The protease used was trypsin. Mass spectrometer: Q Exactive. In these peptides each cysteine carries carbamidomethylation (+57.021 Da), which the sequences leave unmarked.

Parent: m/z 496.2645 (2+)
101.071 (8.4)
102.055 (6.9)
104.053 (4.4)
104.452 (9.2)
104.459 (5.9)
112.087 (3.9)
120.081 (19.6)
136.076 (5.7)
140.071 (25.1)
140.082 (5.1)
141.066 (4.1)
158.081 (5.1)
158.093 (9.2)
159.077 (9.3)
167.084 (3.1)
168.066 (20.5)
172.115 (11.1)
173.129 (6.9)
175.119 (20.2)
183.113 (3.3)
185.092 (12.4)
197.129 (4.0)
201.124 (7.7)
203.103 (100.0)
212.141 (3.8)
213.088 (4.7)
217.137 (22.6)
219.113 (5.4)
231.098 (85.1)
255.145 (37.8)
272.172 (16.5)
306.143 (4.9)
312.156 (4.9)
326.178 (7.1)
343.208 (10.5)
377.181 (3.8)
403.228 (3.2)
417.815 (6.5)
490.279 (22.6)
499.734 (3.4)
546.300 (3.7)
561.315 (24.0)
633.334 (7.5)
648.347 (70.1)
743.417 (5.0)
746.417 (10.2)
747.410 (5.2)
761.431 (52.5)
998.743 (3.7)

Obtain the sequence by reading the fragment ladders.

The precursor at m/z 496.2645 with charge 2+ has a neutral mass of 990.514 Da.

We read the y series from the C-terminus, starting from water plus a proton (19.018):
y1 175.119: +156.101 = R
y2 272.172: +97.053 = P
y3 343.208: +71.036 = A
y4 490.279: +147.071 = F
y5 561.315: +71.036 = A
y6 648.347: +87.032 = S
y7 761.431: +113.084 = L/I
Subtracting the last y ion from MH+: 230.09 = possibly E + T, or M + V

These steps get as far as <gap 230.09>LSAFAPR, leaving the gaps open. L stands for leucine or isoleucine, which have the same mass.

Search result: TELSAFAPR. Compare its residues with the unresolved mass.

The gap of 230.09 is TE, calculated 230.090.
Peptide mass: 990.513 Da (calculated).

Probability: 0.99
Matched peaks: 175.119 y(1), 272.172 y(2), 343.208 y(3), 490.279 y(4), 561.315 y(5), 648.347 y(6), 761.431 y(7), 231.098 b(2), 158.093 y(1)-NH3, 255.145 y(2)-NH3, 743.417 y(7)-H2O, 213.088 b(2)-H2O, 203.103 a(2), 141.066 SA-H2O internal, 159.077 SA internal, 173.129 LS-CO internal, 183.113 LS-H2O internal, 201.124 LS internal, 219.113 AF internal, 306.143 SAF internal, 377.181 SAFA internal, 102.055 Imm-E, 112.087 Imm-R-NH3, 120.081 Imm-F